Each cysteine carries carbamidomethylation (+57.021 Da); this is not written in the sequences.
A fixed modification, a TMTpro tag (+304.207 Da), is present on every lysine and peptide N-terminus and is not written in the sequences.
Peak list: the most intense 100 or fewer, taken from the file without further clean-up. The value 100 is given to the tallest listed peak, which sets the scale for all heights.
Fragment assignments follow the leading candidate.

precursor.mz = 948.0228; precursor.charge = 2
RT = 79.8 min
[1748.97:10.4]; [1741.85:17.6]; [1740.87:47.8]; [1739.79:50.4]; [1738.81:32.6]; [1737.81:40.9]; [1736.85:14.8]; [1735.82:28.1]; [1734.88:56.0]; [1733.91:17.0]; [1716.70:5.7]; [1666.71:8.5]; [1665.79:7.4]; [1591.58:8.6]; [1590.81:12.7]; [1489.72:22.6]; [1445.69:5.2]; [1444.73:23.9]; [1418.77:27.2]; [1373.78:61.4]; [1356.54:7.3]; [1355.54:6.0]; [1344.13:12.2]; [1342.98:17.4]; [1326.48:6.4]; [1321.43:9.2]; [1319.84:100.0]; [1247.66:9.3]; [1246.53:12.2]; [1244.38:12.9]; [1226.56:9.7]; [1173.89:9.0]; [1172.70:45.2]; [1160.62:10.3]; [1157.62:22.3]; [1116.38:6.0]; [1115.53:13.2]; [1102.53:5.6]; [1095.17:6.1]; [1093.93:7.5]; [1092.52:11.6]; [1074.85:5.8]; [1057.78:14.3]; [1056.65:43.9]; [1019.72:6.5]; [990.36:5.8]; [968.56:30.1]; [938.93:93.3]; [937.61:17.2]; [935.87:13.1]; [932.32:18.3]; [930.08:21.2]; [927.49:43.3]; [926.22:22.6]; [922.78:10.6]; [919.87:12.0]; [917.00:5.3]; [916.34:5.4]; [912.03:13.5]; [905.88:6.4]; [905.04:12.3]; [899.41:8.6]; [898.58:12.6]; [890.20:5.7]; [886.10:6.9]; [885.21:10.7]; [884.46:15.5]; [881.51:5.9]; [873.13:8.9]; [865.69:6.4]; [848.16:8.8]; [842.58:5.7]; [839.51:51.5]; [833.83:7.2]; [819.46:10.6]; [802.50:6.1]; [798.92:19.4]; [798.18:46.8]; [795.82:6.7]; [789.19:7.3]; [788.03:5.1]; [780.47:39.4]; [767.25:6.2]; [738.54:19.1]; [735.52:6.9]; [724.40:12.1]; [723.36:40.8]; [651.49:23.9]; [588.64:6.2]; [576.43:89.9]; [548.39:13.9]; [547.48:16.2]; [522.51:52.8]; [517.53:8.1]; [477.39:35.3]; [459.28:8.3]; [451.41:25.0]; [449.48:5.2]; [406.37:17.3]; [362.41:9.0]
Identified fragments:
b1 406.37
a2 449.48
y1 451.41
b2-H2O 459.28
b2 477.39
y2 522.51
b3 576.43
y3 651.49
b4 723.36
b4 isotope 724.40
y4 738.54
b5 780.47
y5 839.51
b6 927.49
parent-H2O++ 938.93
y6 968.56
b7 1056.65
b7 isotope 1057.78
y7 1115.53
y7 isotope 1116.38
b8 1157.62
y8 1172.70
y8 isotope 1173.89
y9 1319.84
b10 1373.78
y10 1418.77
b11 1444.73
b11 isotope 1445.69
y11 1489.72
Top candidate: TAVFGFETSEAK [99%]
Modifications: only the fixed ones | Molecular formula: C74[13C]14H137N15[15N]4O26 | Explained intensity: 51% | Cleavages seen: 11 of 11 | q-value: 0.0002 | From protein: Major vault protein (MVP, Q14764)

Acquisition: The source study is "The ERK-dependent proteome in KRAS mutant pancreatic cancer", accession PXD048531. Species: Homo sapiens. Sample details: material: cultured cells; health: pancreatic ductal adenocarcinoma (KRAS mutant); extract: total peptides (global proteome); multiplexed conditions: SCH772984 1 uM vs vehicle (DMSO), 1 h and 24 h; fraction: 8. Peptides were produced with trypsin as the protease. Precursors were fragmented using CID; instrument: Orbitrap Fusion Lumos. Expect fragment mass errors of up to 0.5 m/z.